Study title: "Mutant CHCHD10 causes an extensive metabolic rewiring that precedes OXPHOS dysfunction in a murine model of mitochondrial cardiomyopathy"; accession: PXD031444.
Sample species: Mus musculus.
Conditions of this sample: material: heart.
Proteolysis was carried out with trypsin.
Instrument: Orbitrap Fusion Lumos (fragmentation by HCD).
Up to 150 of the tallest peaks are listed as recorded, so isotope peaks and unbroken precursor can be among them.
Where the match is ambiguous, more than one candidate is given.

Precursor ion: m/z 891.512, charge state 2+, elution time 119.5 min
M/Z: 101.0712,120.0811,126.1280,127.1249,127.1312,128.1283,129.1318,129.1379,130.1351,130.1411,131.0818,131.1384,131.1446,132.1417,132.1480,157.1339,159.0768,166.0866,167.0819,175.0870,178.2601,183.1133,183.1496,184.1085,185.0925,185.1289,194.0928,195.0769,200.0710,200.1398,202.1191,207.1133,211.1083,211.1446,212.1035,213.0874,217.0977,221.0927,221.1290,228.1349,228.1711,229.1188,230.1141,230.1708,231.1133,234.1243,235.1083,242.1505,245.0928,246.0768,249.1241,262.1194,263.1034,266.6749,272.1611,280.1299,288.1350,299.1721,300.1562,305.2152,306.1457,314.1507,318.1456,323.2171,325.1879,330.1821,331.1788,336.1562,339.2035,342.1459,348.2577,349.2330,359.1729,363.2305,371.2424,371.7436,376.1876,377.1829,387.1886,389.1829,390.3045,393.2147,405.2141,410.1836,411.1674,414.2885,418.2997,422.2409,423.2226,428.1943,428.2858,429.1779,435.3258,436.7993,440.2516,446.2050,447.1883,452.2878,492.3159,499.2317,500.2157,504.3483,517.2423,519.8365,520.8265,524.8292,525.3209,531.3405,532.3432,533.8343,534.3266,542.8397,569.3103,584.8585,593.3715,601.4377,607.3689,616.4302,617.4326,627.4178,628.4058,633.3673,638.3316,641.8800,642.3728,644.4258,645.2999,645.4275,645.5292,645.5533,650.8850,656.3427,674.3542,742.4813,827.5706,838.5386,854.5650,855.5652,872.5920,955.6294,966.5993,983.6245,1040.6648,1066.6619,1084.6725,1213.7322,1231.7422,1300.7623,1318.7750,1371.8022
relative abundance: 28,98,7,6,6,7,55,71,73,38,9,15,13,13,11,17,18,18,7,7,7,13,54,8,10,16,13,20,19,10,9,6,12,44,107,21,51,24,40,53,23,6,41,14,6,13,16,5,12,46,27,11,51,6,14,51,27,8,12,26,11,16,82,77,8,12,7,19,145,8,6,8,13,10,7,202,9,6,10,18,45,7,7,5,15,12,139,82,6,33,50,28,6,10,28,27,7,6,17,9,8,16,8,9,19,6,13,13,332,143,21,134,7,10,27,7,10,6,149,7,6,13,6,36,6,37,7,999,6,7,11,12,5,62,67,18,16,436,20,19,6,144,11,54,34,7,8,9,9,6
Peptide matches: {"(tmtpro)-INLPIQTFSALNF": "secure"}
PTMs: a TMTpro tag on the N-terminus
Calculated mass: 1781.0048 Da
Backbone bonds with an ion: 12 of 12
Source protein: Desmin (Des, P31001)
Species: Mus musculus
Order not fixed by the main ion series: none
What each peak is:
101.0712	imm. Q
120.0811	imm. F
126.1280	tag reporter
127.1249	tag reporter
127.1312	tag reporter
128.1283	tag reporter
129.1318	tag reporter
129.1379	tag reporter
130.1351	tag reporter
130.1411	tag reporter
131.0818	internal SA-CO
131.1384	tag reporter
131.1446	tag reporter
132.1417	tag reporter
132.1480	tag reporter
157.1339	internal AL-CO
159.0768	internal SA
166.0866	y1
183.1496	internal LP-CO
185.1289	internal AL
200.1398	internal NL-CO
202.1191	internal QT-CO
207.1133	internal FS-CO
211.1446	internal LP
212.1035	internal QT-H2O
217.0977	internal FS-H2O
221.1290	internal TF-CO
228.1349	internal NL
230.1141	internal QT
231.1133	internal TF-H2O
235.1083	internal FS
242.1505	internal IQ
249.1241	internal TF
262.1194	y2-H2O
263.1034	y2-NH3
272.1611	internal SAL
280.1299	y2
288.1350	internal FSA-H2O
299.1721	internal ALN
305.2152	tag ion
306.1457	internal FSA
318.1456	internal TFS-H2O
325.1879	internal NLP
336.1562	internal TFS
339.2035	internal PIQ
359.1729	internal QTF-H2O
376.1876	y3-NH3
377.1829	internal QTF
390.3045	a1
393.2147	y3
418.2997	b1
440.2516	internal PIQT
452.2878	internal LPIQ
504.3483	a2
532.3432	b2
617.4326	a3
627.4178	b3-H2O
628.4058	b3-NH3
645.4275	b3
674.3542	internal PIQTFS
742.4813	b4
827.5706	a5
838.5386	b5-NH3
855.5652	b5
955.6294	a6
966.5993	b6-NH3
983.6245	b6
1066.6619	b7-H2O
1084.6725	b7
1213.7322	b8-H2O
1231.7422	b8
1300.7623	b9-H2O
1318.7750	b9
1371.8022	b10-H2O